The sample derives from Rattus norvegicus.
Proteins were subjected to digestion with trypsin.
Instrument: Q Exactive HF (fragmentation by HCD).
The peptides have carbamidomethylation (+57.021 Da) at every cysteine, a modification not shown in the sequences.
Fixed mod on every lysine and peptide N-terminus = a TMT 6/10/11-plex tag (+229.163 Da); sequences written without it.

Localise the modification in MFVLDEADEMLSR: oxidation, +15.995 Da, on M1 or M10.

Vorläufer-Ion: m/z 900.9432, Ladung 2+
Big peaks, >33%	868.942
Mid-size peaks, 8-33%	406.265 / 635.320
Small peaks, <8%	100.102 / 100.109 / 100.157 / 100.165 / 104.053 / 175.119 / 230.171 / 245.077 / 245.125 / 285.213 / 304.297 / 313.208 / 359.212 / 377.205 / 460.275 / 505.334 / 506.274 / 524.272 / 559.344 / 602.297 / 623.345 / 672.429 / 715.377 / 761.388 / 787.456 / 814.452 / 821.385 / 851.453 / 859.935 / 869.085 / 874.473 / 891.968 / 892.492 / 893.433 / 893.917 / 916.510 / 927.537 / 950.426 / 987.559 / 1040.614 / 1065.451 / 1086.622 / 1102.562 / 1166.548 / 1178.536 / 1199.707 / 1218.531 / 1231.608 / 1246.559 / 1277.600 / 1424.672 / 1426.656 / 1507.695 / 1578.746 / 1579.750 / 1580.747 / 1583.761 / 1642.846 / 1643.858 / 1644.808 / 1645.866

The assignment to M1 agrees with y5 at 635.320, y8 at 950.426 and y10 at 1178.536, while the assignment to M10 does not. It is on M1, making the peptide M(ox)FVLDEADEMLSR.

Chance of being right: 99%
Annotated peaks: prec-CH4SO(2+) = 868.942; y5 = 635.320; tag ion = 230.171; y8 = 950.426; y1 = 175.119; b5-CH4SO = 787.456; b8-CH4SO = 1102.562; b3-CH4SO = 559.344; y10 = 1178.536; y4 = 506.274; y12 = 1424.672; b1 = 377.205; y7 = 821.385; y9 = 1065.451; b3 = 623.345; b5 = 851.453; b2-CH4SO = 460.275; b9-CH4SO = 1231.608; y11 = 1277.600; b4-CH4SO = 672.429; b8 = 1166.548; b2 = 524.272; y2-NH3 = 245.125; b10 = 1426.656; imm M = 104.053